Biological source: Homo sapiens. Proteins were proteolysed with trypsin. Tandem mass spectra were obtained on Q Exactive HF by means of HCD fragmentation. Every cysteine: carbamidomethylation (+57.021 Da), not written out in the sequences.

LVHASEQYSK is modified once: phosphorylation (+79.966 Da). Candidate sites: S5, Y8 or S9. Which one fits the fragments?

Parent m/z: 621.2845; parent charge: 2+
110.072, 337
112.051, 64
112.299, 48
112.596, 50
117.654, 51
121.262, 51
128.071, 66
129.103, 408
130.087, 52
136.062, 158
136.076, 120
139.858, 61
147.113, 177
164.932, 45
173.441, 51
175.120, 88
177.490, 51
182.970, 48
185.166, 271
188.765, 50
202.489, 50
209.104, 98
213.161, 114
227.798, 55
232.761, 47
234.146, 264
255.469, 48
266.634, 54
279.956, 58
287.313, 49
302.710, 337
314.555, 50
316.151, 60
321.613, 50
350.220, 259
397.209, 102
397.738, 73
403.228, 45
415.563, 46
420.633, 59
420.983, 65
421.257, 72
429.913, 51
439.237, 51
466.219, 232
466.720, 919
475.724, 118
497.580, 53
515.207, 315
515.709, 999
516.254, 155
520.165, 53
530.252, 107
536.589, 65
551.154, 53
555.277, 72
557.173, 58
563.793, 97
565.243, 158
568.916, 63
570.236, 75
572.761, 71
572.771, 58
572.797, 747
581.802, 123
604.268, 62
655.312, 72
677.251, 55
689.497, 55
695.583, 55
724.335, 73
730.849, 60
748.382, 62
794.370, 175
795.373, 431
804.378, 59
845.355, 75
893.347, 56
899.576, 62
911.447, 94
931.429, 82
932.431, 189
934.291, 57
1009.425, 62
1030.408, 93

The site turns out to be S5: LVHAS[+79.9663]EQYSK. Fits S5, not Y8: y3 at 397.209 and b7 at 845.355. Supporting ion data: y2 at 234.146, y3 at 397.209 and b7 at 845.355. Fit: S5, not S9.

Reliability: 99%
Peaks accounted for:
m/z 110.072: immonium H
m/z 129.103: y1-H2O
m/z 130.087: y1-NH3
m/z 136.076: immonium Y
m/z 147.113: y1
m/z 185.166: a2
m/z 213.161: b2
m/z 234.146: y2
m/z 350.220: b3
m/z 397.209: y3
m/z 421.257: b4
m/z 466.219: y8-H3PO4++
m/z 515.207: y8++
m/z 794.370: y7-H3PO4
m/z 845.355: b7
m/z 931.429: y8-H3PO4